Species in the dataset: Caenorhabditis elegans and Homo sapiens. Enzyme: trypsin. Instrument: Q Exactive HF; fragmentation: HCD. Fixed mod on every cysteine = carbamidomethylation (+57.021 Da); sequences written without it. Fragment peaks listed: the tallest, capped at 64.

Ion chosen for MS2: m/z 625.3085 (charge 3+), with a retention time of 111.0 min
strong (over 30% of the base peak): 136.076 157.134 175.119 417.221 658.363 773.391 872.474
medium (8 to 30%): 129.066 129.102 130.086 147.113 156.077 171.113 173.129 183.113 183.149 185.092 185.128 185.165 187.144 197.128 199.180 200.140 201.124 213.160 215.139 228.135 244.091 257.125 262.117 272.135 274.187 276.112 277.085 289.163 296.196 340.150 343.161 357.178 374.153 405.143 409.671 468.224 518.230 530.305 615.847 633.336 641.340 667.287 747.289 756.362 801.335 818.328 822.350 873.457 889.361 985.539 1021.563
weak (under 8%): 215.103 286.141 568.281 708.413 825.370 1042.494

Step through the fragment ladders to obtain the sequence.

The precursor ion (m/z 625.3085, charge 3+) has a neutral mass of 1872.904 Da.

y ions in order from the C-terminus, measured from water plus a proton (19.018):
y1 175.119: +156.101 = R
y2 289.163: +114.044 = N
y3 417.221: +128.058 = Q
y4 530.305: +113.084 = L/I
y5 658.363: +128.058 = Q
y6 773.391: +115.028 = D
y7 872.474: +99.083 = V
y8 985.539: +113.065 = L/I
MH+ exceeds the last y ion by 888.37, corresponding to a gap (residues unknown)

b-ion series, N-terminus onward, starting at 1.007 (a proton):
b2 277.085: +276.078 = perhaps E + M(+15.99) (order unknown)
b3 405.143: +128.058 = Q
b4 518.230: +113.087 = L/I
b6 747.289: +229.059 = perhaps D + N (order unknown)
b7 818.328: +71.039 = A
b8 889.361: +71.033 = A

Reading, N- to C-terminus: [gap 276.078]QL[gap 229.059]AALVDQLQNR (unresolved stretches are given as masses). Each L may be isoleucine.

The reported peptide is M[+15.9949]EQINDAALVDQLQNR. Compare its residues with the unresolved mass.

M[+15.9949]E accounts for the 276.078 gap (calc. 276.078).
ND accounts for the 229.059 gap (calc. 229.070).
Whole peptide: calculated 1872.900 Da, measured 1872.904.

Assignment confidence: 99%
Explained peaks:
773.391 y6
872.474 y7
658.363 y5
175.119 y1
157.134 int. AL-CO
417.221 y3
747.289 b6
405.143 b3
185.165 int. LV-CO
530.305 y4
889.361 b8
244.091 int. DQ
200.140 int. IN-CO
985.539 y8
289.163 y2
185.128 int. AL
518.230 b4
641.340 y5-NH3
756.362 y6-NH3
213.160 int. LV
343.161 int. IND
818.328 b7
272.135 y2-NH3
277.085 b2
357.178 int. DQL
228.135 int. IN
825.370 b8-CH4SO
215.103 int. VD